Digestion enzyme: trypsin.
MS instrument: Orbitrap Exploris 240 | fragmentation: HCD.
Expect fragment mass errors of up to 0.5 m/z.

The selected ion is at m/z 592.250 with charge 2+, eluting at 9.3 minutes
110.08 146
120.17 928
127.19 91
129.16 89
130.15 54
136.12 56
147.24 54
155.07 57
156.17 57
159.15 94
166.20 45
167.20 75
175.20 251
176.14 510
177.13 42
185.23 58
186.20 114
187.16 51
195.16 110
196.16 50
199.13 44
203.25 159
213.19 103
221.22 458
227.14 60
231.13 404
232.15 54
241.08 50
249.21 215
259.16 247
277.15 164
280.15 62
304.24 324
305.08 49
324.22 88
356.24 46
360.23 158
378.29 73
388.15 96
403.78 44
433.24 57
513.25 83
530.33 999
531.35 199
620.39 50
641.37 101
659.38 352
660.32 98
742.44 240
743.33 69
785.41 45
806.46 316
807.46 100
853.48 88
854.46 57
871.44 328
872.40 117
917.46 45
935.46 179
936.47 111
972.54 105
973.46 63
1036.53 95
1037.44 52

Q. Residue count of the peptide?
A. Residue count: 9.

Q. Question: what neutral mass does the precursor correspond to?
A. Taking the proton mass 1.00728 off the m/z and then multiplying by 2 gives 1182.485 Da.

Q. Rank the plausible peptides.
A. FTEM(+15.99)EPEER 0.99

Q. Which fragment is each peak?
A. 175.20 y1, 221.22 a2, 231.13 b2-H2O, 249.21 b2, 304.24 y2, 360.23 b3-H2O, 378.29 b3, 403.78 y6++, 433.24 y3, 513.25 y4-NH3, 530.33 y4, 531.35 y4 M+1, 641.37 y5-H2O, 659.38 y5, 660.32 y5 M+1, 806.46 y6, 807.46 y6 M+1, 917.46 y7-H2O, 935.46 y7, 936.47 y7 M+1, 1036.53 y8, 1037.44 y8 M+1